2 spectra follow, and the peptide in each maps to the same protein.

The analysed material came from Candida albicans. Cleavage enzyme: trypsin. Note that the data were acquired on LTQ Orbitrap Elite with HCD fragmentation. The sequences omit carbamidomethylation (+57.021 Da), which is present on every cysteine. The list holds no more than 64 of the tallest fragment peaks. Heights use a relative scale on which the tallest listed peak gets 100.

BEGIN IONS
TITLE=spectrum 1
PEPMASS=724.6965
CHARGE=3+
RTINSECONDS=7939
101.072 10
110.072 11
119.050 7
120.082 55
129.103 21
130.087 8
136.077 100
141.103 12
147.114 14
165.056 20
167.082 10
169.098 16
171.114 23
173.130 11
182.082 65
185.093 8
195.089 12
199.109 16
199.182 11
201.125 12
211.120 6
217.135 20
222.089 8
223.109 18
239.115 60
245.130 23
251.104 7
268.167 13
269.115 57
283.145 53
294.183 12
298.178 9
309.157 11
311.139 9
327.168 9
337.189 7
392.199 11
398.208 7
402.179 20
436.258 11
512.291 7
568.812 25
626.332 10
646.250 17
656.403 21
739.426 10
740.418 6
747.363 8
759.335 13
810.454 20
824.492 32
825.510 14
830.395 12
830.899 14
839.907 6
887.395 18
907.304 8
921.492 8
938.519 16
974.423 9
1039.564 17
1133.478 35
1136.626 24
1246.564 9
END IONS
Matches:
  THYEDLQSKPFFPSLLSY (0.99)
Peak annotations: imm Q 101.072 | imm H 110.072 | imm F 120.082 | imm Y 136.077 | internal-PS-H2O 167.082 | internal-SL-CO 173.130 | y1 182.082 | internal-PS 185.093 | internal-SL 201.125 | a2 211.120 | internal-PF-CO 217.135 | b2 239.115 | internal-PF 245.130 | y2-H2O 251.104 | y2 269.115 | internal-PSL 298.178 | internal-PFF 392.199 | b3 402.179 | b5 646.250 | b12++ 747.363 | b6 759.335 | b14-H2O++ 830.395 | b14-H2O++ M+1 830.899 | b7 887.395 | b8 974.423

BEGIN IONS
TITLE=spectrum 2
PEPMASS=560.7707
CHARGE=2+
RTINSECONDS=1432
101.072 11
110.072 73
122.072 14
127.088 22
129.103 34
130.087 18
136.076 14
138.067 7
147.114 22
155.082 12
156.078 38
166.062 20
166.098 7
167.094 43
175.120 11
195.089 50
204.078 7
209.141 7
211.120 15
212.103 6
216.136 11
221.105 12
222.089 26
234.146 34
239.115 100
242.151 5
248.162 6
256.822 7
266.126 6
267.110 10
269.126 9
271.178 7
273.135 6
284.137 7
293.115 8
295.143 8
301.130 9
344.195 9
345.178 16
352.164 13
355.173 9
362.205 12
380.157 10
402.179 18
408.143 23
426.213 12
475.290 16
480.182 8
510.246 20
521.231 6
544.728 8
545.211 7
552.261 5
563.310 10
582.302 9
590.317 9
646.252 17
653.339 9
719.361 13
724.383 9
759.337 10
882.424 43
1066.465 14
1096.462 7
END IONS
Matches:
  THYEDLQSK (0.99)
Peak annotations: imm Q 101.072 | imm H 110.072 | y1-H2O 129.103 | y1-NH3 130.087 | imm Y 136.076 | y1 147.114 | a2 211.120 | y2-H2O 216.136 | b2-H2O 221.105 | y2 234.146 | b2 239.115 | internal-LQ 242.151 | internal-HY-CO 273.135 | internal-YE 293.115 | internal-HY 301.130 | y3-H2O 344.195 | y3-NH3 345.178 | y3 362.205 | b3 402.179 | internal-YED 408.143 | y4 475.290 | y8++ 510.246 | prec-NH3++ 552.261 | y5 590.317 | b5 646.252 | y6 719.361 | b6 759.337 | y7 882.424

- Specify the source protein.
  Nucleoside diphosphate kinase (YNK1, Q5AG68).

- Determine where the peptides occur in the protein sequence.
  THYEDLQSK (49-57), THYEDLQSKPFFPSLLSY (49-66).

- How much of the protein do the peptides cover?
  Residue count: 18 covered of 151 total (12%).